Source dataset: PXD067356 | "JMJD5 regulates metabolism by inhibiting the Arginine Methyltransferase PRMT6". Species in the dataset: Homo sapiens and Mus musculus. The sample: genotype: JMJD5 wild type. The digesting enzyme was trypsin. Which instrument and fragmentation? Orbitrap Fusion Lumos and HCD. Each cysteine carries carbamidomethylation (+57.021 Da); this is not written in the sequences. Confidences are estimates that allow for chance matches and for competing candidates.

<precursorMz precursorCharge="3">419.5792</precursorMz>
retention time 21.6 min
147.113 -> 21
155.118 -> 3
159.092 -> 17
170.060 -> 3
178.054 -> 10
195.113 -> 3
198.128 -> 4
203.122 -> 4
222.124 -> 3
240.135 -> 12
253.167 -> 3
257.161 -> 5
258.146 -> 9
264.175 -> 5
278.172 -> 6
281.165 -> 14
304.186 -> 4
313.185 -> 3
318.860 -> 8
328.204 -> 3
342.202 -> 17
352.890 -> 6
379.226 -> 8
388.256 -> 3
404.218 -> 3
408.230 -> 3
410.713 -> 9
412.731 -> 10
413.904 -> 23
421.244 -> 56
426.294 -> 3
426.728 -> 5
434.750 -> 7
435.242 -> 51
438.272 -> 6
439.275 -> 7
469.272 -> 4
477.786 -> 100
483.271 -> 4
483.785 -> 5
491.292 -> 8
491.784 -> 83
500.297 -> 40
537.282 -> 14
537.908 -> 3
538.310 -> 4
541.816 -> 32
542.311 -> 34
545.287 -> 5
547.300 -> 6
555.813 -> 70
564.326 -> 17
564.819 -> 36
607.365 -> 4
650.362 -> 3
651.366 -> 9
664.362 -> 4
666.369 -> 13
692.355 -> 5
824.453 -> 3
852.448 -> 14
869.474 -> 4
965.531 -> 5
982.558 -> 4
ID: LRREQWLQK
Certainty: very high
Calculated monoisotopic mass: 1255.7149 Da; Share of listed intensity explained: 41%; Protein match: Ribosome biogenesis protein SLX9 homolog (SLX9, Q9NSI2); Residues the ladder does not order: L1-R3
Interpreted peaks:
- 147.11: y1
- 388.26: y3
- 426.29: b3
- 278.17: b4++
- 342.20: b5++
- 869.47: b6
- 435.24: b6++
- 982.56: b7
- 491.78: b7++
- 555.81: b8++
- 257.16: y2-H2O
- 258.15: y2-NH3
- 253.17: b2-NH3
- 538.31: b4-NH3
- 666.37: b5-NH3
- 852.45: b6-NH3
- 426.73: b6-NH3++
- 965.53: b7-NH3
- 483.27: b7-NH3++
- 547.30: b8-NH3++
- 413.90: prec-NH3+++
- 159.09: imm W